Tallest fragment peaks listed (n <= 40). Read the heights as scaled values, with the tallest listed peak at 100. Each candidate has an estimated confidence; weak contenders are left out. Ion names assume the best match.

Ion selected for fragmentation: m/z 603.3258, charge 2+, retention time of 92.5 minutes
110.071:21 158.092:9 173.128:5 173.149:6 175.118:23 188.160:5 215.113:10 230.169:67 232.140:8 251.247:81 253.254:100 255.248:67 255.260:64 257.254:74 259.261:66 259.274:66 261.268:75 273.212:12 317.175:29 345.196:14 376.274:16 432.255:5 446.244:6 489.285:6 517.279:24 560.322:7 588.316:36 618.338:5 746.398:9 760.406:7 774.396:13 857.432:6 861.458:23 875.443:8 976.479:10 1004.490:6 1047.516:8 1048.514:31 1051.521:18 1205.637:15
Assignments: y1+ 175.118, y2+ 232.140, y4+ 432.255, y5+ 618.338, y7+ 760.406, y8+ 861.458, b1+ 345.196, b2+ 446.244, b3+ 517.279, b4+ 588.316, b5+ 774.396, b6+ 875.443, y1-NH3+ 158.092, y2-NH3+ 215.113, b6-H2O+ 857.432, a3+ 489.285, a4+ 560.322, a5+ 746.398, p+ 1205.637, intact tag 230.169
Best match: [TMT6plex]-DTAAWTVGR, 99%
Modified residues: a TMT 6/10/11-plex tag on the N-terminus | Molecular formula: C50[13C]4H85N14[15N]O16 | Calculated mass: 1204.6403 Da | Matched intensity: 28% | Cleavages seen: 8 of 8 | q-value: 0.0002 | Neutral mass: 1204.637 Da | Order taken from the database: none

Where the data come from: The sample is from Mytilus galloprovincialis. Recorded for this sample: material: oocytes; multiplexed conditions: seawater control, DMSO 1.5 M, ethylene glycol 1.5 M, each cryoprotectant with flash freezing or monitored slow freezing; fraction: 5. Enzymatic digestion was performed using trypsin. Mass spectrometer used: LTQ Orbitrap Elite.